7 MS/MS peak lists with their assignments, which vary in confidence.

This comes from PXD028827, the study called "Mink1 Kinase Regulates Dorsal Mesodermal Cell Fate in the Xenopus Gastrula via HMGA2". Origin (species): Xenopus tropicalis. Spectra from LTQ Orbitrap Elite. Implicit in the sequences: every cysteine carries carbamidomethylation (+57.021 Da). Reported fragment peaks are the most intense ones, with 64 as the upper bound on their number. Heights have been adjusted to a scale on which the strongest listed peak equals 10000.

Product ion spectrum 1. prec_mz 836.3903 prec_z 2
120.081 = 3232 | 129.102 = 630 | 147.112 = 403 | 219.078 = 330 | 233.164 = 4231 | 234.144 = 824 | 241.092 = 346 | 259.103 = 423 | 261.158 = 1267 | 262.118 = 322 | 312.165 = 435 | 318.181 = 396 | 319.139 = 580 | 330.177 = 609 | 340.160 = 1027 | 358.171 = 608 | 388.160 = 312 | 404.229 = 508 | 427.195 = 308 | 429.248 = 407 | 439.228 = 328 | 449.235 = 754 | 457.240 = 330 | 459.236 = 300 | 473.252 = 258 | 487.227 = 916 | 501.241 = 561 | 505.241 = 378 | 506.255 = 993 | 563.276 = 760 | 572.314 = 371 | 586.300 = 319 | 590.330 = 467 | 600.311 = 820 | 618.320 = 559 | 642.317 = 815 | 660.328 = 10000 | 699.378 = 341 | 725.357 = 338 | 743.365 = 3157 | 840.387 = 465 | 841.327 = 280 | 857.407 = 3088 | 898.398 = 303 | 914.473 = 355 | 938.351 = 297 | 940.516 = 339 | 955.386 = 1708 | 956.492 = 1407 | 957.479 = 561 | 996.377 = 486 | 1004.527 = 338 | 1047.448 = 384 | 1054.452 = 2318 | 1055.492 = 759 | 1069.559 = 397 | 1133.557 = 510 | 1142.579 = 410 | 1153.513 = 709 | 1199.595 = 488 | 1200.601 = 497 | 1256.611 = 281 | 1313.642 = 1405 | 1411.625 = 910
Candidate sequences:
* LFGGGSVVNT(+79.97)PGGSQSK | 99%
Calculated monoisotopic mass: 1670.7665 Da
From protein: Replication protein A 70 kDa DNA-binding subunit (rpa1, Q5FW17)
Measured neutral mass: 1670.766 Da
Ions assigned: imm F at 120.08, y1-H2O at 129.10, y1 at 147.11, a2 at 233.16, y2 at 234.14, internal-GGGS at 259.10, b2 at 261.16, internal-FGG at 262.12, b3 at 318.18, internal-FGGG at 319.14, internal-PGGSQ at 427.20, y4 at 449.24, b6-H2O at 501.24, y5 at 506.26, y6 at 563.28, a7 at 590.33, b7-H2O at 600.31, b7 at 618.32, y7-H2O at 642.32, y7 at 660.33, b8-H2O at 699.38, y8-H3PO4 at 743.37, y9-H3PO4 at 857.41, b10-H3PO4 at 914.47, y9-NH3 at 938.35, y9 at 955.39, y10 at 1054.45, y12-H3PO4 at 1142.58, y11 at 1153.51, y13-H3PO4 at 1199.60, y13-H3PO4 iso1 at 1200.60, y14-H3PO4 at 1256.61, y15-H3PO4 at 1313.64, y15 at 1411.63

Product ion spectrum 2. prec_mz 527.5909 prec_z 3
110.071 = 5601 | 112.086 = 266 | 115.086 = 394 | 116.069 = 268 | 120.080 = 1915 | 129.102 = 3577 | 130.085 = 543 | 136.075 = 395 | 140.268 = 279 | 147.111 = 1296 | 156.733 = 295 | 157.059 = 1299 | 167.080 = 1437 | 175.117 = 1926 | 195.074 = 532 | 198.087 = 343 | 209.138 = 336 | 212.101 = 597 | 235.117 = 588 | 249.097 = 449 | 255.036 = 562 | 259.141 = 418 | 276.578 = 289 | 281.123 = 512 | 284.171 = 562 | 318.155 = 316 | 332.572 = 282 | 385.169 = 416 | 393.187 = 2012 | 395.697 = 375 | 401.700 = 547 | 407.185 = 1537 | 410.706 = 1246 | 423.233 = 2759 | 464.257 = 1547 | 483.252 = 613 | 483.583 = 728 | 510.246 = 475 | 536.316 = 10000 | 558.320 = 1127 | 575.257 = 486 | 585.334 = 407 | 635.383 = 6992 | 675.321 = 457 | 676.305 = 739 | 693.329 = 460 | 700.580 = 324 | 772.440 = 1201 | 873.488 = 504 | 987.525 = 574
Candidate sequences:
* SS(+79.97)PNKNTHVLFTR | 70%
* S(+79.97)SPNKNTHVLFTR | 30%
The fragments leave the site open.
From protein: Autophagy-related protein 13 (atg13, A4IIM9)
Measured neutral mass: 1579.751 Da
Ions assigned for the first candidate: imm H at 110.07, imm R-NH3 at 112.09, imm F at 120.08, b2-H3PO4 at 157.06, y1 at 175.12, internal-PN at 212.10, b2 at 255.04, y2-NH3 at 259.14, y3 at 423.23, y4 at 536.32, y9++ at 558.32, y5 at 635.38, y6 at 772.44, y7 at 873.49, y8 at 987.53

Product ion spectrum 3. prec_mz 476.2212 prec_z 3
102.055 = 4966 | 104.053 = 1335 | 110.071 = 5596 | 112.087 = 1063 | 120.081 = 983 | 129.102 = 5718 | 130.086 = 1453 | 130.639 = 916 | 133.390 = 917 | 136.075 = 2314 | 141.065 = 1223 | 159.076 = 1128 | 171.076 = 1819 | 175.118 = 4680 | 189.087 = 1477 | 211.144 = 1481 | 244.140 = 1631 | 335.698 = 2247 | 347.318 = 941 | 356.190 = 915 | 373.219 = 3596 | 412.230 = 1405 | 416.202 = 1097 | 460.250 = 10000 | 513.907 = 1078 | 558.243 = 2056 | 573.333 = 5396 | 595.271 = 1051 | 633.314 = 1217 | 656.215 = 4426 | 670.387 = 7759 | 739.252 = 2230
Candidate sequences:
* RSS(+79.97)MNTPLSPTR | 80%
* RS(+79.97)SMNTPLSPTR | 15%
The fragments leave the site open.
Measured neutral mass: 1425.642 Da
Ions assigned for the first candidate: imm M at 104.05, imm R-NH3 at 112.09, y1 at 175.12, internal-PL at 211.14, b2 at 244.14, y6++ at 335.70, y3-NH3 at 356.19, y3 at 373.22, y4 at 460.25, b5-H3PO4 at 558.24, y5 at 573.33, b5 at 656.22, y6 at 670.39, b6-H2O at 739.25

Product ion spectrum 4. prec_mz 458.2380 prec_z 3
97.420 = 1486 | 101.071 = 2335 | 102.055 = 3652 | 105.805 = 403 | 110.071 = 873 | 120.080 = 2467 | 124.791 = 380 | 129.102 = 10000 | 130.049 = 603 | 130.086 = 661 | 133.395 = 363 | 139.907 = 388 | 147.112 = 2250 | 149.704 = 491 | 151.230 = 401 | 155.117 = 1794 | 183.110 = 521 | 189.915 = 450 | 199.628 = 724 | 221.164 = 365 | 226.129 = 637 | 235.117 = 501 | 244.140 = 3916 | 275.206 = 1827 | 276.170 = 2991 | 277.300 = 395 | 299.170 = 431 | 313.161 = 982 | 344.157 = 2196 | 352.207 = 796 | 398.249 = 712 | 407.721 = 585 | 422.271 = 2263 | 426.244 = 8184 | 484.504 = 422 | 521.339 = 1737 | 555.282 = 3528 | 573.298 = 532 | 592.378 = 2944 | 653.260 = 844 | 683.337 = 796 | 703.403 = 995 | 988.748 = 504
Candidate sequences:
* RSS(+79.97)LEQAVFKK | 65%
* RS(+79.97)SLEQAVFKK | 30%
The fragments leave the site open.
Measured neutral mass: 1371.692 Da
Ions assigned for the first candidate: imm Q at 101.07, imm E at 102.06, imm F at 120.08, y1-H2O at 129.10, y1-NH3 at 130.09, y1 at 147.11, b2-H2O at 226.13, b2 at 244.14, y2 at 275.21, internal-FK at 276.17, internal-QAV at 299.17, b3-H3PO4 at 313.16, y6-NH3++ at 352.21, y3 at 422.27, b4-H3PO4 at 426.24, y4 at 521.34, b5-H3PO4 at 555.28, y5 at 592.38, b5 at 653.26, b6-H3PO4 at 683.34, y6-NH3 at 703.40

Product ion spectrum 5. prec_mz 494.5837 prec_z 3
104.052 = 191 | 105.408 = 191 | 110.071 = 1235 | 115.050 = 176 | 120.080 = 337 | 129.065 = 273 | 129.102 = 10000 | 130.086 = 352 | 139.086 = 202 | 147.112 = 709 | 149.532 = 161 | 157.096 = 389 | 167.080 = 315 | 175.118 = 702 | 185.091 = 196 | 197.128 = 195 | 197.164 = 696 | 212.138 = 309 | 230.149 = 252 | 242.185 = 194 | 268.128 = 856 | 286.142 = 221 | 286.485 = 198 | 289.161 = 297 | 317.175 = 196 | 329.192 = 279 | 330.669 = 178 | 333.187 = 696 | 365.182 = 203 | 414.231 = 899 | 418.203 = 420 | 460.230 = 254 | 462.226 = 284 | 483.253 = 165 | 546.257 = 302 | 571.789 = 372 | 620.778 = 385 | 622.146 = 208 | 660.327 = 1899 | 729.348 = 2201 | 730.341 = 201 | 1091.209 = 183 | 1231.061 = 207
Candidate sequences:
* KIPSTKS(+79.97)PTEASR | 95%
Calculated monoisotopic mass: 1480.7287 Da
Measured neutral mass: 1480.729 Da
Ions assigned: y1 at 175.12, b2 at 242.19, internal-PST-H2O at 268.13, internal-PST at 286.14, internal-STK at 317.18, y6++ at 330.67, y3 at 333.19, y7-H3PO4++ at 365.18, internal-PSTK at 414.23, b8++ at 460.23, y4 at 462.23, y5-NH3 at 546.26, y11-H3PO4++ at 571.79, y11++ at 620.78, y6 at 660.33, y7-H3PO4 at 729.35, y7-H3PO4 iso1 at 730.34

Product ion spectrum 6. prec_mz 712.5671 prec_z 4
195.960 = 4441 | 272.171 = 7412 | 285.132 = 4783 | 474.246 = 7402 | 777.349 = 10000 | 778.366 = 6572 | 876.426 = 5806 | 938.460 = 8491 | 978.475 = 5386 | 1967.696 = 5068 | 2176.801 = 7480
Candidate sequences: not identified
Measured neutral mass: 2846.239 Da

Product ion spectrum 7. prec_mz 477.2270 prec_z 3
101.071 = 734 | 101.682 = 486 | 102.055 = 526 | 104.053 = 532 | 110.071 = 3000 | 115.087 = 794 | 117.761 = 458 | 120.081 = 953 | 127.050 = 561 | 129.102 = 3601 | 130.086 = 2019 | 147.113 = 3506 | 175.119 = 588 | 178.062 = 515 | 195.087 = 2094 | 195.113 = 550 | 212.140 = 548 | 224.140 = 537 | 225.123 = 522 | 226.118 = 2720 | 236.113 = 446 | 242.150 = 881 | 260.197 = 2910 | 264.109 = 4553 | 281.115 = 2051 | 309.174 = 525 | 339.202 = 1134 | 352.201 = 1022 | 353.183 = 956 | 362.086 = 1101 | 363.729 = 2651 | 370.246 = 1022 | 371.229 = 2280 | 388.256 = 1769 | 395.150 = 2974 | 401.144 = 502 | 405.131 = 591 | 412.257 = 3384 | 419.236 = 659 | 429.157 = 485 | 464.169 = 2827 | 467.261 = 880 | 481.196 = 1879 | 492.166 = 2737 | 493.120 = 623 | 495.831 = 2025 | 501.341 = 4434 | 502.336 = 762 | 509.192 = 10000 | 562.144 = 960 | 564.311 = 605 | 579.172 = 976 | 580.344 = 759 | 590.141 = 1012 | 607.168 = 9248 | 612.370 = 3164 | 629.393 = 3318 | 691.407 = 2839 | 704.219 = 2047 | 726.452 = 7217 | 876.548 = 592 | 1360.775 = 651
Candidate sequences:
* S(+79.97)GHMNPPQIQLK | 99%
Calculated monoisotopic mass: 1428.6585 Da
Measured neutral mass: 1428.659 Da
Ions assigned: imm Q at 101.07, imm M at 104.05, imm H at 110.07, b2-H3PO4 at 127.05, y1-H2O at 129.10, y1-NH3 at 130.09, y1 at 147.11, internal-GH at 195.09, internal-PP at 195.11, internal-PQ at 226.12, internal-QI at 242.15, y2 at 260.20, b3-H3PO4 at 264.11, internal-PQI at 339.20, b3 at 362.09, y6++ at 363.73, y3-H2O at 370.25, y3-NH3 at 371.23, y3 at 388.26, b4-H3PO4 at 395.15, b7++ at 401.14, y7++ at 412.26, internal-PQIQ at 467.26, b4 at 493.12, y4 at 501.34, y4 iso1 at 502.34, b5-H3PO4 at 509.19, internal-PPQIQ at 564.31, a5 at 579.17, internal-PQIQL at 580.34, b5-NH3 at 590.14, b5 at 607.17, y5-NH3 at 612.37, y5 at 629.39, b6 at 704.22, y6 at 726.45